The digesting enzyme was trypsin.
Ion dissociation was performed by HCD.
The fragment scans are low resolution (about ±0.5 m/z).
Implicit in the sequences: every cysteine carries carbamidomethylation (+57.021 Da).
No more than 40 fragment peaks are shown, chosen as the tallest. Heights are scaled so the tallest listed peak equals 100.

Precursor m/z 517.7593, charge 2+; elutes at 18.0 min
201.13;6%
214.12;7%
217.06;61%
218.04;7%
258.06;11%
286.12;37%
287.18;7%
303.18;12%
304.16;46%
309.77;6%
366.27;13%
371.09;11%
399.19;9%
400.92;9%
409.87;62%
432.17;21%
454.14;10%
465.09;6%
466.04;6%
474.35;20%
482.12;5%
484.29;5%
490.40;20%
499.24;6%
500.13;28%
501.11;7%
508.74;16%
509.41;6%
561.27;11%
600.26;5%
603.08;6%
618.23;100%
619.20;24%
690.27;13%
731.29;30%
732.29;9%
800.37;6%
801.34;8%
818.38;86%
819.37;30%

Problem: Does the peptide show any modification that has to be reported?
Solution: No, none.

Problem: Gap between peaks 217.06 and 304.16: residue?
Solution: Here the gap is 87.10, a match for serine (S) with its residue mass of 87.03.

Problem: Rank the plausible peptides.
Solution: SESLGEERK (99%)

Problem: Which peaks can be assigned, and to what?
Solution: y2 (303.18) | y3 (432.17) | y4 (561.27) | y5 (618.23) | y5^2 (309.77) | y6 (731.29) | y6^2 (366.27) | y7 (818.38) | y7^2 (409.87) | b2 (217.06) | b3 (304.16) | b7 (732.29) | y5-H2O (600.26) | y7-H2O (800.37) | y7-NH3 (801.34) | y7-H2O^2 (400.92) | b3-H2O (286.12) | b4-H2O (399.19) | y8^2 or b5 (474.35) | precursor-H2O^2 (508.74) | y5+i (619.20) | y7+i (819.37)

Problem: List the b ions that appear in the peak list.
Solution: b2, b3 and b7.

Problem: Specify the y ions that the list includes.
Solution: y2, y3, y4, y5, y6 and y7.

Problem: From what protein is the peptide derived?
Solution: Adenylosuccinate lyase (purB, P12047), residues 78 to 86.